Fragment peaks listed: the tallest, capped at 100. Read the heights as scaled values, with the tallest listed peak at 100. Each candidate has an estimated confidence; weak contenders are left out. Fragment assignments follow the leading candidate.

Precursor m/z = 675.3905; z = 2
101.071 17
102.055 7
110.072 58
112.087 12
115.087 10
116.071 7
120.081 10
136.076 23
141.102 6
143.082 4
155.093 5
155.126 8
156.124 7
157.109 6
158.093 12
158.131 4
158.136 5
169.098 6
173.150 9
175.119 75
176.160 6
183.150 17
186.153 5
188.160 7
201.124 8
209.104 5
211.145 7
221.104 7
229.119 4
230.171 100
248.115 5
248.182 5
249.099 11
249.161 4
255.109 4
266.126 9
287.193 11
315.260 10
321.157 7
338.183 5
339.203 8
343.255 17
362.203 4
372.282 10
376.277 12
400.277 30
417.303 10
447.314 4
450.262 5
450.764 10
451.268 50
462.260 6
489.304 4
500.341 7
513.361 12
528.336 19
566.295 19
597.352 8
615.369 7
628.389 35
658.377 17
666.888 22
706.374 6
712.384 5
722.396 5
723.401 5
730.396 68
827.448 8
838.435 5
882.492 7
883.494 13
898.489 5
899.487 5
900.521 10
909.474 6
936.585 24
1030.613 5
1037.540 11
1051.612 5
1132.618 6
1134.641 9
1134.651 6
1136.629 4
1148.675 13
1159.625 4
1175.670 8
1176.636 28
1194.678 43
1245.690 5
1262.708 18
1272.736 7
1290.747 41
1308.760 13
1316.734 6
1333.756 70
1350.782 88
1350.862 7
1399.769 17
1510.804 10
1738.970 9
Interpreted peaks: 175.119 = y1 | 338.183 = y2 | 451.268 = y3 | 566.295 = y4 | 722.396 = y5 | 287.193 = b1 | 400.277 = b2 | 513.361 = b3 | 628.389 = b4 | 450.262 = b6(2+) | 1175.670 = b8 | 157.109 = y1-H2O | 158.093 = y1-NH3 | 321.157 = y2-NH3 | 882.492 = b6-NH3 | 372.282 = a2 | 112.087 = imm. R-NH3 | 136.076 = imm. Y | 230.171 = cleaved tag
Peptide: (+229.16)-GLIDRDLYR
Posterior probability: 99%
Other possibilities: none
Mods: a TMT 6/10/11-plex tag on the N-terminus
Precursor error: -0.1 ppm
Share of listed intensity explained: 30%
Cleavages seen: 8 of 8
Protein match: Desmoplakin (DSP, P15924)
Protein positions: 2152-2160
Species: Homo sapiens
Measured neutral mass: 1348.766 Da

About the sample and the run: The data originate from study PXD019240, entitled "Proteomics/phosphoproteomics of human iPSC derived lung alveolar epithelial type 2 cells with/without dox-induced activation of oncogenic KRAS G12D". The sample analysed here came from Homo sapiens. The sample: strain: iPSC line with NKX2-1 GFP and SFTPC tdTomato reporters; material: iPSC-derived alveolar epithelial type 2 cells; genotype: doxycycline-inducible KRAS G12D in AAVS1; extract: whole proteome; tmt mix: doxycycline vs vehicle. Proteolysis was carried out with trypsin. Which instrument? Q Exactive HF-X. The peak lists were processed by MaxQuant, which moves fragments of known charge to their 1+ m/z.